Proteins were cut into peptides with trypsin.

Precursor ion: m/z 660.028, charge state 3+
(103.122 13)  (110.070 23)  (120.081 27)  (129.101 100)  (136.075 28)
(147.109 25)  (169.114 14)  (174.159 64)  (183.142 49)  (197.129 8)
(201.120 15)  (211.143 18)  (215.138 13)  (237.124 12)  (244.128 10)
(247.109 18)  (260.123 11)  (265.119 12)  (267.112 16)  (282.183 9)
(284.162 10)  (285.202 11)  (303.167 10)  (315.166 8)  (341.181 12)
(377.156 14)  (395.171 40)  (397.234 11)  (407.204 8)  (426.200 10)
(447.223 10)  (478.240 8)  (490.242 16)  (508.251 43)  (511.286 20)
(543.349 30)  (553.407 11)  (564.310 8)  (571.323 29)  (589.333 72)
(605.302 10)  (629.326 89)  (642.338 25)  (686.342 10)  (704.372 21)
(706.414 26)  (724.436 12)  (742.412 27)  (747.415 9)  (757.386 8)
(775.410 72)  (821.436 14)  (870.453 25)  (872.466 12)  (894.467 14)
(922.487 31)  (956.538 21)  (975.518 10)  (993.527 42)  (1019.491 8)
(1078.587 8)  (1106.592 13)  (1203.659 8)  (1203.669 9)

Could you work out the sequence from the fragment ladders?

At charge 3+, a precursor m/z of 660.028 gives a neutral mass of 1977.062 Da.

y series from the C-terminal end, starting value H2O + H+ (19.018):
y(n) 543.349: +524.331 = a gap, left open
y(n) 706.414: +163.065 = Y
y(n) 821.436: +115.022 = D
y(n) 922.487: +101.051 = T
y(n) 993.527: +71.040 = A
y(n) 1106.592: +113.065 = L/I
y(n) 1203.659: +97.067 = P
From the end of the y ladder to the whole peptide (MH+): 774.41 = a gap, left open

Series: b; read from: N-terminus; start: a proton (1.007):
b2 267.112: +266.105 = possibly E + H
b3 395.171: +128.059 = Q
b4 508.251: +113.080 = L/I
b5 605.302: +97.051 = P
b6 704.372: +99.070 = V
b7 775.410: +71.038 = A
b8 872.466: +97.056 = P

These steps get as far as <266.105>QLPVAPLATDY<524.331>, leaving the gaps open. Each L may be isoleucine.

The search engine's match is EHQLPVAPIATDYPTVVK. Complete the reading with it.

- EH: calculated 266.102, observed 266.105
- PTVVK: calculated 524.332, observed 524.331
Calculated mass 1977.057 Da; observed 1977.062 Da.

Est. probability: 99%
What each peak is: 110.070 immonium H, 129.101 y1-H2O, 136.075 immonium Y, 215.138 y4-NH3 2+, 267.112 b2, 282.183 API internal, 377.156 b3-H2O, 395.171 b3, 490.242 b4-H2O, 508.251 b4, 543.349 y5, 571.323 y16 3+, 605.302 b5, 704.372 b6, 706.414 y6, 747.415 a7, 757.386 b7-H2O, 775.410 b7, 821.436 y7, 872.466 b8, 922.487 y8, 975.518 y9-H2O, 993.527 y9, 1106.592 y10, 1203.659 y11